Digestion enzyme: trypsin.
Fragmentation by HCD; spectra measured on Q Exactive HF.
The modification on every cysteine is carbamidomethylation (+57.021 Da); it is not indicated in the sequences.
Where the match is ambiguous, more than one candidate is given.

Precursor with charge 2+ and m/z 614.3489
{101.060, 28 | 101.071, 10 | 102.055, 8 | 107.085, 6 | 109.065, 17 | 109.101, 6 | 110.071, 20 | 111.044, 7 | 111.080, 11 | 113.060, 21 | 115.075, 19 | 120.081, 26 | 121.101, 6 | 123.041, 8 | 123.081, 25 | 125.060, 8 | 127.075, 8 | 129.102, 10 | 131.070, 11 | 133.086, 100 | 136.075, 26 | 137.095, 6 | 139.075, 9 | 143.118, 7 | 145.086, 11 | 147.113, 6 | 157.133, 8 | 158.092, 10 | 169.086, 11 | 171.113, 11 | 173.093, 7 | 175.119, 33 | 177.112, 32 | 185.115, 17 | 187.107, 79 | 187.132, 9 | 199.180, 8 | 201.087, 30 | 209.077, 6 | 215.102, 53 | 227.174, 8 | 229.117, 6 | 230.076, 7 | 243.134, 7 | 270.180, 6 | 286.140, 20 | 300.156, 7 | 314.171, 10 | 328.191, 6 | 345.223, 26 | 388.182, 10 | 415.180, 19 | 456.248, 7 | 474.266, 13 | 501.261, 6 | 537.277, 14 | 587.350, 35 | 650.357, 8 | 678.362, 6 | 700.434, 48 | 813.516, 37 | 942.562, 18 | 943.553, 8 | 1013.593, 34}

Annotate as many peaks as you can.
y1 +R = 175.119; y3 +GL = 345.223; y4 +E = 474.266; y5 +L = 587.350; y6 +L = 700.434; y7 +I = 813.516; y8 +E = 942.562; y9 +A = 1013.593; b2 +DV = 215.102; b3 +A = 286.140; b4 +E = 415.180; y1-NH3 = 158.092; a2 = 187.107; internal VAE = 300.156; internal AEI = 314.171; immonium E = 102.055

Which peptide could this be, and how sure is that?
DVAEILLEGLR, high, 99%

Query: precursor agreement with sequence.
Using the theoretical m/z of 614.3508, one obtains an error of -3.1 ppm.

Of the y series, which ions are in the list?
y1, y3, y4, y5, y6, y7, y8 and y9.